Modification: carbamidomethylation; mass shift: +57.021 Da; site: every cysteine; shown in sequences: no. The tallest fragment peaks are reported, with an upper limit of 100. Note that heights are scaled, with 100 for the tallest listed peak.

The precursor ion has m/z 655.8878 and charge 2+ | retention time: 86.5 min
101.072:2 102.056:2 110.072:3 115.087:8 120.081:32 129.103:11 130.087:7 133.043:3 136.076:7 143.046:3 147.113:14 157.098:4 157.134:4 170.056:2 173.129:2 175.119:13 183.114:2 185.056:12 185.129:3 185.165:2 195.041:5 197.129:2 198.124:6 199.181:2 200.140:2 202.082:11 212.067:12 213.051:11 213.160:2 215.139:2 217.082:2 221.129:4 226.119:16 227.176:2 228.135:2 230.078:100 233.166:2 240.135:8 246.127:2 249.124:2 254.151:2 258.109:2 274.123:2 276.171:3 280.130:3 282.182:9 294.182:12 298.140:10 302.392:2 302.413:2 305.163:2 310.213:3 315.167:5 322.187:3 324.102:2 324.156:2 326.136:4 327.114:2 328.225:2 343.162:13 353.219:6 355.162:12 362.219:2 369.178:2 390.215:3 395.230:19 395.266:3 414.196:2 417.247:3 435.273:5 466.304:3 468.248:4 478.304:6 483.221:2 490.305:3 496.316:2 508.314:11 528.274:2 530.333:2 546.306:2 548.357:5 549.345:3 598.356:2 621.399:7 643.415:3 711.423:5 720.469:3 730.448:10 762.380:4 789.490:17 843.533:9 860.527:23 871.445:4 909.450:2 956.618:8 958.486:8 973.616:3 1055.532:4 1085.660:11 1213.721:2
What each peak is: 175.12 -> y1 +R, 417.25 -> y3 +IE, 530.33 -> y4 +I, 643.42 -> y5 +L, 730.45 -> y6 +S, 843.53 -> y7 +L, 956.62 -> y8 +L, 1085.66 -> y9 +E, 1213.72 -> y10 +Q, 226.12 -> b2 +PQ, 355.16 -> b3 +E, 468.25 -> b4 +L, 598.36 -> y10-H2O 2+, 198.12 -> a2, 101.07 -> imm Q, 102.06 -> imm E
Peptide: PQELLSLIIER [0.50]; PQELLSLLIER [0.50]
These differ only by I and L, which have the same mass.

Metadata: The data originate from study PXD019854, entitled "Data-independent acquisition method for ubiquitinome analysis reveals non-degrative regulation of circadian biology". Taxon: Homo sapiens. Sample conditions: strain: U2OS; material: cells; treatment: MG132 (proteasome inhibitor); dose: 10 µM; time: 4 h; medium: DMEM with 10% fetal bovine serum; extract: diGly (K-ε-GG) antibody enrichment; fraction: pool P1. The proteins had been digested by trypsin. Fragmentation by HCD; spectra measured on Q Exactive.